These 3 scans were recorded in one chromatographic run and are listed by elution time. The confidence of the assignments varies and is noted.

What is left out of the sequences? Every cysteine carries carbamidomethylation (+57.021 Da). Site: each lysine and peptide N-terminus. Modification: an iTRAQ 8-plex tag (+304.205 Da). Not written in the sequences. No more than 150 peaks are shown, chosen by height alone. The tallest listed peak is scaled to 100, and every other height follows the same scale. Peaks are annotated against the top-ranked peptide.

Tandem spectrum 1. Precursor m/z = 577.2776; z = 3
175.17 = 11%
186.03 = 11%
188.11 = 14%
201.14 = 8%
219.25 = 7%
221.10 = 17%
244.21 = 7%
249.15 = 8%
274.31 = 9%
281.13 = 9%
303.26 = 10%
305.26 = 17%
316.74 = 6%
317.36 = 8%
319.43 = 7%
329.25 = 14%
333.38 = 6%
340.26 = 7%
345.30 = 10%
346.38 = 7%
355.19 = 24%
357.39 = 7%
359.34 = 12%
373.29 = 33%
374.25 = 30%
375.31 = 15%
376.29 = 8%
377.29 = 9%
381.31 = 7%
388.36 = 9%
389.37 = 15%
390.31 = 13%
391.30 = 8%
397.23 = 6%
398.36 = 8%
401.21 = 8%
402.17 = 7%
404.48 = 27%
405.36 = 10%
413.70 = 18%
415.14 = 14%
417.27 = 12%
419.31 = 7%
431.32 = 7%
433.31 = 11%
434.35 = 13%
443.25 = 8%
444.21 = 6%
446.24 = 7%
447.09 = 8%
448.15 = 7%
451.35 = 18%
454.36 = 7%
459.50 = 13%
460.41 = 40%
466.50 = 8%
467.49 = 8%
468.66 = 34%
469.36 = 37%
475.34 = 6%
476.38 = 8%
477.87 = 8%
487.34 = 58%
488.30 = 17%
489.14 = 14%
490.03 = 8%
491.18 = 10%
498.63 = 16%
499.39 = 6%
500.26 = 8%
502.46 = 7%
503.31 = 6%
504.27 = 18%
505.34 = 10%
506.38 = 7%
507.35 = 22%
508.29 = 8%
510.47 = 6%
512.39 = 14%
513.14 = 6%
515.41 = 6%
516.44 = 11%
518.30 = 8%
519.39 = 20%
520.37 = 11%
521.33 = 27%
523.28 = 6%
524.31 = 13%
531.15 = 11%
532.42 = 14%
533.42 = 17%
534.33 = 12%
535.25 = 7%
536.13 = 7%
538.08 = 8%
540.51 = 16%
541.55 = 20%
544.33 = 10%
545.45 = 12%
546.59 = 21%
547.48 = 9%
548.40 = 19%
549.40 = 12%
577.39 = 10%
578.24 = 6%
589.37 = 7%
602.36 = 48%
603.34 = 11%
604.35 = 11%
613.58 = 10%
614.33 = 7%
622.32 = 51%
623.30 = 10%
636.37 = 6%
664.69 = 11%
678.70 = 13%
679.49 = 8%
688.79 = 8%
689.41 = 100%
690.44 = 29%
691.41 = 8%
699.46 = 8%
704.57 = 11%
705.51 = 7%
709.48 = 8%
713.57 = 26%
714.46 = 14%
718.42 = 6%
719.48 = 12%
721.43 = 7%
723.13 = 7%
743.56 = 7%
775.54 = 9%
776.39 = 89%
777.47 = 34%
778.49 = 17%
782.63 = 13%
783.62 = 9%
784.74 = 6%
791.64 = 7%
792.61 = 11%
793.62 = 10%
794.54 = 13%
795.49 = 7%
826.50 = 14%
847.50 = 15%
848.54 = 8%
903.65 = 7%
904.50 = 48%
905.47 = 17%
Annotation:
m/z 175.17: y1
m/z 303.26: y2
m/z 374.25: y3
m/z 487.34: y4
m/z 602.36: y5
m/z 689.41: y6
m/z 345.30: y6²⁺
m/z 826.50: y7
m/z 477.87: y8²⁺
m/z 519.39: b2
m/z 776.39: b4
m/z 904.50: b5
m/z 521.33: b6²⁺
m/z 622.32: b8²⁺
m/z 469.36: y4-H2O
m/z 488.30: y4 13C
m/z 603.34: y5 13C
m/z 690.44: y6 13C
m/z 777.47: b4 13C
m/z 905.47: b5 13C
Interpretation: VDCD(-h2o)QHSDIAQR, 0.80; VD(-h2o)CDQHSDIAQR, 0.10

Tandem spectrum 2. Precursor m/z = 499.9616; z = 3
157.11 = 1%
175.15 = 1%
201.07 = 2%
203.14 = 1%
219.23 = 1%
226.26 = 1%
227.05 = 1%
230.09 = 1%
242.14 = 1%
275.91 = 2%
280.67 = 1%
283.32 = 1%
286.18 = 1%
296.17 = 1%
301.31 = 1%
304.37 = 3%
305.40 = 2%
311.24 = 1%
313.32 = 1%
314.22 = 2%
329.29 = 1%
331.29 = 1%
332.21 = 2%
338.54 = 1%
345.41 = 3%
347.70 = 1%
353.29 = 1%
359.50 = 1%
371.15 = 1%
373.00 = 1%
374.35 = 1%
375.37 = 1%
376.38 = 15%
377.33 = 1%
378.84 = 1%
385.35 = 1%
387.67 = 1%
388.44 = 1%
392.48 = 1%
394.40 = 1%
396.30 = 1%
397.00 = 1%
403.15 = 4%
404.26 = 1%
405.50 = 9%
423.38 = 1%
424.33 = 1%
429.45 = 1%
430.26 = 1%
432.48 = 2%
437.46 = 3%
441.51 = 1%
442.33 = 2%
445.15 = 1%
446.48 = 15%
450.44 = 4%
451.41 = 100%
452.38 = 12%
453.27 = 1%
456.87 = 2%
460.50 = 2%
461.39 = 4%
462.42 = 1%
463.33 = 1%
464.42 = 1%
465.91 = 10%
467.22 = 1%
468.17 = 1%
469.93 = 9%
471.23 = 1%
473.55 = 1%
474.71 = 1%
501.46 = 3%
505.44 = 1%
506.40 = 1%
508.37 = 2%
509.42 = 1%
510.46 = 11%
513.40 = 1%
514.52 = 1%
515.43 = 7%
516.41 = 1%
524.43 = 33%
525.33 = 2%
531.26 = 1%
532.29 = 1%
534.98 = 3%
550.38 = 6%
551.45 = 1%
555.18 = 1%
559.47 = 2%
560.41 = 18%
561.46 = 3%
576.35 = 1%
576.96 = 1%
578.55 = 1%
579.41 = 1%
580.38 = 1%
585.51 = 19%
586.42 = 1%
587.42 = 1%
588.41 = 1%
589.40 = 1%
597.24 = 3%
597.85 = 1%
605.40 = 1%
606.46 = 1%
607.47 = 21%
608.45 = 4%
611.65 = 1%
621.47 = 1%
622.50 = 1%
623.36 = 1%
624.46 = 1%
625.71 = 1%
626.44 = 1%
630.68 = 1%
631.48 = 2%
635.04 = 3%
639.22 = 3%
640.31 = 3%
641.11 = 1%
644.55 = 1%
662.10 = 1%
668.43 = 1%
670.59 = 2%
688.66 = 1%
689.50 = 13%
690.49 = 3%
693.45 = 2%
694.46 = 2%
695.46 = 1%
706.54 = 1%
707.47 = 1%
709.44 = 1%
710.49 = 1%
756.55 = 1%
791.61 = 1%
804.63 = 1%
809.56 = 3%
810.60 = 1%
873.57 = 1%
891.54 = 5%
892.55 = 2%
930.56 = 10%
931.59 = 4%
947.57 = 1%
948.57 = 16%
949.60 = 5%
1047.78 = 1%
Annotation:
m/z 451.41: y1
m/z 550.38: y2
m/z 275.91: y2²⁺
m/z 607.47: y3
m/z 304.37: y3²⁺
m/z 809.56: y5
m/z 405.50: y5²⁺
m/z 469.93: y6²⁺
m/z 376.38: b1
m/z 560.41: b3
m/z 689.50: b4
m/z 345.41: b4²⁺
m/z 891.54: b6
m/z 446.48: b6²⁺
m/z 948.57: b7
m/z 524.43: b8²⁺
m/z 437.46: b6-H2O²⁺
m/z 930.56: b7-H2O
m/z 465.91: b7-H2O²⁺
m/z 515.43: b8-H2O²⁺
m/z 377.33: b1 13C
m/z 452.38: y1 13C
m/z 551.45: y2 13C
m/z 561.46: b3 13C
m/z 608.45: y3 13C
m/z 690.49: b4 13C
m/z 810.60: y5 13C
m/z 892.55: b6 13C
m/z 931.59: b7-H2O 13C
m/z 949.60: b7 13C
Interpretation: ALAEN(deam)SGVK, 0.99
Chemical formula: C51[13C]14H112N16[15N]2O21; Precursor error: -2.0 ppm; Backbone bonds with an ion: 6 of 8; Residues whose order the peaks leave open: L2-A3, N5-S6

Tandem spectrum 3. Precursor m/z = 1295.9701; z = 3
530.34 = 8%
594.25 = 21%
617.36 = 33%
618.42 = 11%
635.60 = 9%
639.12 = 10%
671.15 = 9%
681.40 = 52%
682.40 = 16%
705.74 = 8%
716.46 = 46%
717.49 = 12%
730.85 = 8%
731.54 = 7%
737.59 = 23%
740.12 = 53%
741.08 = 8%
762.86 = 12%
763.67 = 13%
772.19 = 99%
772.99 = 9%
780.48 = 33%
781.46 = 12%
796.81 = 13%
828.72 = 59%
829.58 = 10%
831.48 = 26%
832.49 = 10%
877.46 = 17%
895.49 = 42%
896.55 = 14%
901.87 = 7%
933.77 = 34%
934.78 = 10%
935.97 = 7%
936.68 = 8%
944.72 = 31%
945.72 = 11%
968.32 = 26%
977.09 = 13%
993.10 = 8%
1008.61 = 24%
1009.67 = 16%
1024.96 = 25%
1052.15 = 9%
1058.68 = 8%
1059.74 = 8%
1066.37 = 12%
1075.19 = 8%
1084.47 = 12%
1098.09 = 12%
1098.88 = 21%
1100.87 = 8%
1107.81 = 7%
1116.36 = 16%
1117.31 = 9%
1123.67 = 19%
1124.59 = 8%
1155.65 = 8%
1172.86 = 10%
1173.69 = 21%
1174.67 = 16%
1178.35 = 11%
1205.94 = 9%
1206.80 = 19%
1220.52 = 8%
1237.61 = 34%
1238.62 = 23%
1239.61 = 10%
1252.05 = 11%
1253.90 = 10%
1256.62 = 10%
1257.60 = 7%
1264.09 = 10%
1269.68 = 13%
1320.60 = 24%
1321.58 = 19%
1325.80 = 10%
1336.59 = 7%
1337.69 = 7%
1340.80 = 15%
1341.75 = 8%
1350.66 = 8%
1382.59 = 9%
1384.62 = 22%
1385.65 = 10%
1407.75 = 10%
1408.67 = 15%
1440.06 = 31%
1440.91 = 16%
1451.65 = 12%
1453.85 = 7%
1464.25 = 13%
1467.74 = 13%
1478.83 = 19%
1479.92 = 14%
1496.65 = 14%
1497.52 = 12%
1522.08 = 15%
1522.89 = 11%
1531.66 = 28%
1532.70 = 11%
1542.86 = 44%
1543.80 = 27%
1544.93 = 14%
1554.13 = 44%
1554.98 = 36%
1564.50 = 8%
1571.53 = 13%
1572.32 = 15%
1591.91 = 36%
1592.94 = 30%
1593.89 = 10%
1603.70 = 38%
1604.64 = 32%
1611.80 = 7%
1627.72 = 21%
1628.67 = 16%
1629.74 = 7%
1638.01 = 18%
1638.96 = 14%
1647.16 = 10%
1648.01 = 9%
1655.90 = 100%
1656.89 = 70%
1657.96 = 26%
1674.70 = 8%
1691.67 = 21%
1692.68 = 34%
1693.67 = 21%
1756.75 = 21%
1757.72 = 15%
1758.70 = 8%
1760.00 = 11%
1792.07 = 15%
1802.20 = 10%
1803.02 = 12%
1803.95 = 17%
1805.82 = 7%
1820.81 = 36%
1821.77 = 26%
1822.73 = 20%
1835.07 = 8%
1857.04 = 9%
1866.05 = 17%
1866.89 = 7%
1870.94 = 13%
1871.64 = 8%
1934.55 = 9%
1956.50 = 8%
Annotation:
m/z 1384.62: y12
m/z 1531.66: y13
m/z 1691.67: y14
m/z 1820.81: y15
m/z 1172.86: y20²⁺
m/z 737.59: b1
m/z 1155.65: b5
m/z 1269.68: b6
m/z 635.60: b6²⁺
m/z 1340.80: b7
m/z 671.15: b7²⁺
m/z 1542.86: b9
m/z 772.19: b9²⁺
m/z 1655.90: b10
m/z 828.72: b10²⁺
m/z 1866.05: b12
m/z 933.77: b12²⁺
m/z 977.09: b13²⁺
m/z 1098.09: b15²⁺
m/z 1178.35: b16²⁺
m/z 1674.70: y14-NH3
m/z 901.87: y15-H2O²⁺
m/z 1058.68: y18-H2O²⁺
m/z 1638.01: b10-H2O
m/z 1341.75: b7 13C
m/z 1385.65: y12 13C
m/z 1532.70: y13 13C
m/z 1543.80: b9 13C
m/z 1656.89: b10 13C
m/z 1821.77: y15 13C
m/z 1866.89: b12 13C
Interpretation: KLM(ox)SANASDLPLSIECFMNDIDVSGTM(diox)NR, 0.80; none of these, 0.20

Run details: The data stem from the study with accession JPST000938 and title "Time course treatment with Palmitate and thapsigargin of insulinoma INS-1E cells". The sample material stems from Rattus rattus. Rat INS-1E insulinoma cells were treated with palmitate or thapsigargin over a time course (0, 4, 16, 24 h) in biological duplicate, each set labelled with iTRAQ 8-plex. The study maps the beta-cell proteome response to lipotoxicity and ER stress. The sample: material: INS-1E insulinoma cells; strain: INS-1E. Peptides were produced with trypsin as the protease. Instrument used: LTQ Orbitrap Velos. Fragmentation used: CID. The fragment scans are low resolution (about ±0.5 m/z).